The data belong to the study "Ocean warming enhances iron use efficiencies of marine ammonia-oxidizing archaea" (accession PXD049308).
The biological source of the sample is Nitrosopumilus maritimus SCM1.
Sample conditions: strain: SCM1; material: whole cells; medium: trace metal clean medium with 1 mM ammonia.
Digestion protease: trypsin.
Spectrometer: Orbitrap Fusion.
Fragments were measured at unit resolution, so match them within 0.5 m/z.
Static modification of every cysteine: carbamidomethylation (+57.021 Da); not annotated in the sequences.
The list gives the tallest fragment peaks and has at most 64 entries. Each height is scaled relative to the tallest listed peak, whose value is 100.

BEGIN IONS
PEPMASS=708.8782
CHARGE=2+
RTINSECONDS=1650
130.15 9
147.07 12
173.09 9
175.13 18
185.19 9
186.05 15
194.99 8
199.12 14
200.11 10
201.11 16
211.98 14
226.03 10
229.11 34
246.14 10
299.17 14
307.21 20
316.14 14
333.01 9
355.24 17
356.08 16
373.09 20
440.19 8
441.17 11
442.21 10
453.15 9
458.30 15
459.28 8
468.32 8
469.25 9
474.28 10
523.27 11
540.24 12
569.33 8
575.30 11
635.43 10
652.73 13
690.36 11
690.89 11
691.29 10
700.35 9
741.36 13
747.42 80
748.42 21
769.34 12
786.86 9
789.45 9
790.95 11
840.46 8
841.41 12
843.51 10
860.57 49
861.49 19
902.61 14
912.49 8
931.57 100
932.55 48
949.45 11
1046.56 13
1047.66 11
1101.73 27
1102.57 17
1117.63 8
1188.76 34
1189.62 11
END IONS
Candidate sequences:
* NNSGIAIGDTISVR [0.99]
Formula: C58H101N19O22
Calculated mass: 1415.7369 Da
Explained intensity: 60%
Species: Nitrosopumilus maritimus
Order not shown by the fragments: I11-V13
Identified fragments: {"175.13": "y1", "474.28": "y4", "575.30": "y5", "690.36": "y6", "747.42": "y7", "860.57": "y8", "931.57": "y9", "1101.73": "y11", "1188.76": "y12", "229.11": "b2", "316.14": "b3", "373.09": "b4", "843.51": "y8-17", "299.17": "b3-17", "355.24": "b4-18", "468.32": "b5-18", "469.25": "b5-17", "540.24": "b6-17", "201.11": "a2", "458.30": "a5", "748.42": "y7 M+1", "861.49": "y8 M+1", "932.55": "y9 M+1", "1102.57": "y11 M+1", "1189.62": "y12 M+1"}